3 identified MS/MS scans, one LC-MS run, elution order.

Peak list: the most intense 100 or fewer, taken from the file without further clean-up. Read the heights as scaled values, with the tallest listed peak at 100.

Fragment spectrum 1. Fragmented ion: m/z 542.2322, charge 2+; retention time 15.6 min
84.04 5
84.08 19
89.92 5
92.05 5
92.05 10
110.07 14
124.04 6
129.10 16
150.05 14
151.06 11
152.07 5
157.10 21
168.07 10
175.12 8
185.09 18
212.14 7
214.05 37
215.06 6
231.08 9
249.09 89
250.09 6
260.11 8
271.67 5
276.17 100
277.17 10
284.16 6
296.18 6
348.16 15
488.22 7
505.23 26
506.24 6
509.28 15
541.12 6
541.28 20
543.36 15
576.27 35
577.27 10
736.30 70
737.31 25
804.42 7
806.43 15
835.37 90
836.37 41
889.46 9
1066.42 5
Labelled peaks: 175.12: y1+ +R, 276.17: y2+ +T, 505.23: y5+ +GGD, 576.27: y6+ +A, 736.30: y7+ +C[+57.0215], 835.37: y8+ +V, 249.09: b2+ +TM[+15.9949], 348.16: b3+ +V, 185.09: b2-CH4SO+, 231.08: b2-H2O+, 284.16: b3-CH4SO+, 260.11: VC[+57.0215] internal, 250.09: b2+ M+1, 277.17: y2+ M+1, 577.27: y6+ M+1, 737.31: y7+ M+1
Peptide call: TM[+15.9949]VC[+57.0215]AGGDTR (prob. 0.99)
Monoisotopic mass: 1082.4485 Da
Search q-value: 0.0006

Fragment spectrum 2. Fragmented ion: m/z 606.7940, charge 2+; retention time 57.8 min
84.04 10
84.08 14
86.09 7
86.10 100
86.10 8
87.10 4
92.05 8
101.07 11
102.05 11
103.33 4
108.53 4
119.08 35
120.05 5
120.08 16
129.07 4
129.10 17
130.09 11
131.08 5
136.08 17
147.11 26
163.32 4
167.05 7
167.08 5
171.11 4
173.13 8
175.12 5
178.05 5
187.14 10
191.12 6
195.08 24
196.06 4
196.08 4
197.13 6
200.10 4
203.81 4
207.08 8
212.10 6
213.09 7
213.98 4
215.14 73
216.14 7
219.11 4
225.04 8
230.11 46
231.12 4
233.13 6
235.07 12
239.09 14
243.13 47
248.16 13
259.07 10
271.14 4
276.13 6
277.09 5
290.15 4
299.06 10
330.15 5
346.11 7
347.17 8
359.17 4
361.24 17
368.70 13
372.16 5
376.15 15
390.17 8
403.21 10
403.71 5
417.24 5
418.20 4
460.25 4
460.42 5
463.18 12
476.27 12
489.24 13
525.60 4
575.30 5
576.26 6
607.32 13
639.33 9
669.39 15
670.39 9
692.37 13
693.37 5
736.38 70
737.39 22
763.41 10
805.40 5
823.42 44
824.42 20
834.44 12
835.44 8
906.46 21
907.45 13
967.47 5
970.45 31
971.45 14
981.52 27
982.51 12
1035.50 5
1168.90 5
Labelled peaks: 147.11: y1+ +K, 248.16: y2+ +T, 361.24: y3+ +L, 476.27: y4+ +D, 639.33: y5+ +Y, 736.38: y6+ +P, 368.70: y6++, 823.42: y7+ +S, 970.45: y8+ +M[+15.9949], 243.13: b2+ +LE, 390.17: b3+ +M[+15.9949], 129.10: y1-H2O+, 130.09: y1-NH3+, 805.40: y7-H2O+, 403.21: y7-H2O++, 1035.50: y9-CH4SO+, 372.16: b3-H2O+, 215.14: a2+, 207.08: M[+15.9949]S-CO internal, 235.07: M[+15.9949]S internal, 259.07: EM[+15.9949]-H2O internal, 277.09: EM[+15.9949] internal, 376.15: PYD internal, 463.18: SPYD internal, 84.04: imm. E-H2O, 84.08: imm. K-NH3, 86.10: imm. L/I, 102.05: imm. E, 136.08: imm. Y, 87.10: imm. L/I M+1, 216.14: a2+ M+1, 403.71: y7-H2O++ M+1, 737.39: y6+ M+1, 824.42: y7+ M+1, 971.45: y8+ M+1
Peptide call: LEM[+15.9949]SPYDLTK (prob. 0.99)
Monoisotopic mass: 1211.5744 Da
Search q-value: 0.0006

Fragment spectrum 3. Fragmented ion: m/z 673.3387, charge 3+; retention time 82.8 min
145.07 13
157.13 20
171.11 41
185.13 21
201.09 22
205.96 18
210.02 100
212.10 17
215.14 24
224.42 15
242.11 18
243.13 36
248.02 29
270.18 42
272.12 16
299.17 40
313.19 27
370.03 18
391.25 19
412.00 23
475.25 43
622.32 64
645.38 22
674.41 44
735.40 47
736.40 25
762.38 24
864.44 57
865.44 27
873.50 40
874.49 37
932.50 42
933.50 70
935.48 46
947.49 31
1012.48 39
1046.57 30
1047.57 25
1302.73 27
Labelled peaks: 475.25: y4+, 622.32: y5+ +F, 735.40: y6+ +I, 864.44: y7+ +E, 935.48: y8+ +A, 171.11: b2+ +VA, 270.18: b3+ +V, 1012.48: b12+, 212.10: GGP internal, 242.11: GPS internal, 272.12: AAE internal, 313.19: VVGG internal, 736.40: y6+ M+1, 865.44: y7+ M+1
Peptide call: VAVVGGGPSGAC[+57.0215]AAEIFAQEK (prob. 0.90)
Monoisotopic mass: 2016.9939 Da
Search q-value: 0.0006

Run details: Enzymatic digestion was performed using trypsin. The mass spectrometer used was Q Exactive, with HCD as the fragmentation method.